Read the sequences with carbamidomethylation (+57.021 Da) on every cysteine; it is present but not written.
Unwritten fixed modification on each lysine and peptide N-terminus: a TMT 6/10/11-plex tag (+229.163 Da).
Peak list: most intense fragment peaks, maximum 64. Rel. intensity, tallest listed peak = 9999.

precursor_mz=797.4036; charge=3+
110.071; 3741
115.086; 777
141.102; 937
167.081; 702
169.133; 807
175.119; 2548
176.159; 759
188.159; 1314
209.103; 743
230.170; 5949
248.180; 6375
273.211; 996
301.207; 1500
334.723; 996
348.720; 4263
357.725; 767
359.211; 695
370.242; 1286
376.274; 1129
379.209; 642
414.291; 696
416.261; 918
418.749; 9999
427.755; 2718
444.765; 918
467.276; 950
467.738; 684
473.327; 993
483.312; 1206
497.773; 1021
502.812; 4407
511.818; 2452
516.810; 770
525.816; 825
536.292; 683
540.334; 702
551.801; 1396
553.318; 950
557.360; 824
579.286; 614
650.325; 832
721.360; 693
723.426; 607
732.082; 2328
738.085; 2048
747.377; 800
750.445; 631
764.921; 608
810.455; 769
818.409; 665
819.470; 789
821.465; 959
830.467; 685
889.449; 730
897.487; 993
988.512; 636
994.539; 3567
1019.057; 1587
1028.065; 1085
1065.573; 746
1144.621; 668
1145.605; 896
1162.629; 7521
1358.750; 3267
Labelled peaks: y1 = 175.12, y4 = 416.26, y5 = 553.32, y7 = 723.43, y8 = 810.46, y9 = 897.49, y10 = 994.54, y10++ = 497.77, y11 = 1065.57, y12 = 1162.63, y14 = 1358.75, b1 = 301.21, b2 = 414.29, y5-NH3 = 536.29, y12-H2O = 1144.62, y12-NH3 = 1145.61, b3-H3PO4 = 483.31, b4-H3PO4 = 540.33, b5-H3PO4++ = 348.72, b7-H3PO4++ = 467.74, a1 = 273.21, int. GLHA = 379.21, int. PSSGLH = 579.29, H immonium = 110.07, cleaved tag = 230.17
Ranked matches:
  ALS[Phospho]GRAS[Phospho]PVPAPSSGLHAAVR (0.99)
Error: +0.8 ppm | Bonds covered: 12 of 20 | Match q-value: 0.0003 | Species: Homo sapiens

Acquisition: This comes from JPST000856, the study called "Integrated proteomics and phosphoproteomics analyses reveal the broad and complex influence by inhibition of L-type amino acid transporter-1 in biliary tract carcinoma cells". This one is from Homo sapiens. Proteolytic enzyme: trypsin. What were the spectra measured on? Q Exactive.